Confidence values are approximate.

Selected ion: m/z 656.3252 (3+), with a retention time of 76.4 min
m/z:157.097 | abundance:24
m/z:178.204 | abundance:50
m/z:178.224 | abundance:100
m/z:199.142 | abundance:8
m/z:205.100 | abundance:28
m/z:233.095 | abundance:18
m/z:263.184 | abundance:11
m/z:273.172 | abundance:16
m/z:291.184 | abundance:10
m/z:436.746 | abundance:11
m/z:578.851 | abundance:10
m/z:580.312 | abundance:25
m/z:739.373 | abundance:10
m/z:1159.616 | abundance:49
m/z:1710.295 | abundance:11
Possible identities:
1. TMAWGNFPAEK[GG]GQLFR - 60%
Observed mass: 1965.954 Da
Fragment annotation: 1159.616 -> y9 | 205.100 -> a2 | 580.312 -> y9^2 | 233.095 -> b2 | 739.373 -> y12^2

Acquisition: The sample was obtained from Homo sapiens. Conditions of this sample: strain: HEK293T; material: cells; genotype: mysterin RING finger mutant (H4014N) overexpression; extract: K-ε-GG ubiquitin remnant peptide enrichment. Protein digestion was performed with trypsin. Peptides were fragmented with HCD and the spectra were recorded on Orbitrap Fusion Lumos.